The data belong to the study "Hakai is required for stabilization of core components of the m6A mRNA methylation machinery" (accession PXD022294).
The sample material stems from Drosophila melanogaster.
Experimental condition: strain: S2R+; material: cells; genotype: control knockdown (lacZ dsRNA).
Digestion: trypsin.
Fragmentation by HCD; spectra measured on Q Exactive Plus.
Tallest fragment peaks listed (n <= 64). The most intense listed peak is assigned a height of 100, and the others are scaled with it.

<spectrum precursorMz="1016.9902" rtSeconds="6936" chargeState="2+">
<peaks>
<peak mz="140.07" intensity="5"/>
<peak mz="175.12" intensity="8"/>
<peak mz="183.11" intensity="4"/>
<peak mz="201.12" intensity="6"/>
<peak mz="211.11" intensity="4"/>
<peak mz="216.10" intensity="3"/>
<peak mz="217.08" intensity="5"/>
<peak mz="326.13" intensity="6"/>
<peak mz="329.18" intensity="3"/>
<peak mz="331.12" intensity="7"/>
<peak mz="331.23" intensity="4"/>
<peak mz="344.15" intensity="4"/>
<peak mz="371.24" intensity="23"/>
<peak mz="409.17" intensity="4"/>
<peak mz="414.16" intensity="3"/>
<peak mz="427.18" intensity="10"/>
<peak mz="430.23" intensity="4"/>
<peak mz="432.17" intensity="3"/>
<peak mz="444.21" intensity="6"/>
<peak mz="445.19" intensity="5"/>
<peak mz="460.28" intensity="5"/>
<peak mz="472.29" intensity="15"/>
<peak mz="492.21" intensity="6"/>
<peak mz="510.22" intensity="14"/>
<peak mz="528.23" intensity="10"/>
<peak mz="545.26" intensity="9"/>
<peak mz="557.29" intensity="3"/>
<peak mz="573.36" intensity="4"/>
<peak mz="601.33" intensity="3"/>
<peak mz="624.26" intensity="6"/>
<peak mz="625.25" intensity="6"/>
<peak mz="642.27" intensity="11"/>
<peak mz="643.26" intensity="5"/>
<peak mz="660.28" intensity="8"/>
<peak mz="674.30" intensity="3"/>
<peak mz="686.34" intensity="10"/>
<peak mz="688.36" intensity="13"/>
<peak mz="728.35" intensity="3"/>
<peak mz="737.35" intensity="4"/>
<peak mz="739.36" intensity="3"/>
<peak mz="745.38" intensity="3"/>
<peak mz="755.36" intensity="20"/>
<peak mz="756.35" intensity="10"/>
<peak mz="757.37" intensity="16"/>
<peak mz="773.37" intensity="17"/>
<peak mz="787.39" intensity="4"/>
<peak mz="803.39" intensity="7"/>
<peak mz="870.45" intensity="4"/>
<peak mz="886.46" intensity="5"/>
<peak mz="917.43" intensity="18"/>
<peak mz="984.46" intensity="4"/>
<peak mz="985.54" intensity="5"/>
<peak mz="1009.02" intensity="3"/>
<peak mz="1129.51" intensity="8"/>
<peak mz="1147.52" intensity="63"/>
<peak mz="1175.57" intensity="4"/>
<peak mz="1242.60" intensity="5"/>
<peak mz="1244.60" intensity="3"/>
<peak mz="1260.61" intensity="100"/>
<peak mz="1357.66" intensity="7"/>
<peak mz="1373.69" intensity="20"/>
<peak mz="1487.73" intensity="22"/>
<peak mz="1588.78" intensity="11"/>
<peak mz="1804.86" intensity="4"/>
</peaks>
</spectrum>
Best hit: EVDTTNIIETNDSETPVR [high, 99%]
Elemental formula: C83H137N23O36 | Precursor mass error: +3.0 ppm | Explained intensity: 74% | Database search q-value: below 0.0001 | Measured neutral mass: 2031.966 Da
Fragment ions:
175.12 → y1
371.24 → y3
472.29 → y4
601.33 → y5
688.36 → y6
803.39 → y7
917.43 → y8
1147.52 → y10
1260.61 → y11
1373.69 → y12
1487.73 → y13
1588.78 → y14
1804.86 → y16
344.15 → b3
445.19 → b4
660.28 → b6
773.37 → b7
886.46 → b8
1129.51 → y10-18
1242.60 → y11-18
211.11 → b2-18
326.13 → b3-18
427.18 → b4-18
528.23 → b5-18
642.27 → b6-18
643.26 → b6-17
755.36 → b7-18
201.12 → a2
745.38 → a7
216.10 → internal TN
217.08 → internal DT
329.18 → internal TNI
331.12 → internal TND
430.23 → internal TTNI
432.17 → internal DTTN